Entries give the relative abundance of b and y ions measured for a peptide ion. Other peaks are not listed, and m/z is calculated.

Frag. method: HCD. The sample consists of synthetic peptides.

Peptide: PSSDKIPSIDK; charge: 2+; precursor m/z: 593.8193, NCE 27
147.113 30 y1+
185.092 24 b2+
262.140 29 y2+
272.124 5 b3+
375.224 4 y3+
387.151 25 b4+
501.777 41 y9++
515.246 26 b5+
520.767 20 b10++
545.293 59 y10++
559.309 100 y5+
628.330 51 b6+
672.393 30 y6+
800.488 25 y7+
812.415 4 b8+
915.515 10 y8+
925.499 19 b9+
1002.547 34 y9+
1040.526 20 b10+
1089.579 27 y10+

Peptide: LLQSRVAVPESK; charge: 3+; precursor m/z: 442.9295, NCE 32
147.113 18 y1+
227.175 16 b2+
230.624 5 y4++
234.145 58 y2+
299.687 2 b5++
349.221 1 b6++
460.240 45 y4+
486.777 18 y9++
550.807 100 y10++
559.309 5 y5+
598.367 4 b5+
607.349 58 y11++
630.346 4 y6+
768.473 4 b7+

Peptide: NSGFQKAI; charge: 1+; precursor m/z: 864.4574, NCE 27
202.082 21 b2+
259.104 19 b3+
331.234 36 y3+
406.172 24 b4+
459.293 19 y4+
534.231 44 b5+
662.326 25 b6+
663.382 12 y6+
733.363 100 b7+

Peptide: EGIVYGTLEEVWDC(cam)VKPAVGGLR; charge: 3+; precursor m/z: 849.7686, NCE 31
175.119 15 y1+
187.071 31 b2+
300.155 100 b3+
399.224 24 b4+
402.246 14 y4+
528.803 5 y10++
669.404 50 y7+
679.356 18 y12++
720.356 5 b7+
728.890 10 y13++
793.411 14 y14++
797.499 15 y8+
857.933 14 y15++
914.475 13 y16++
964.999 7 y17++
993.509 31 y18++
1056.598 12 y10+
1075.041 30 y19++
1171.625 15 y11+
1357.704 18 y12+

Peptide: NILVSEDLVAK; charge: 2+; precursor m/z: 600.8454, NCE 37
147.113 12 y1+
218.150 30 y2+
228.134 100 b2+
317.218 28 y3+
341.218 41 b3+
430.302 21 y4+
440.287 1 b4+
527.319 1 b5+
545.329 12 y5+
656.361 2 b6+
674.372 7 y6+
761.404 53 y7+
771.388 1 b7+
860.472 38 y8+
973.556 38 y9+
983.541 1 b9+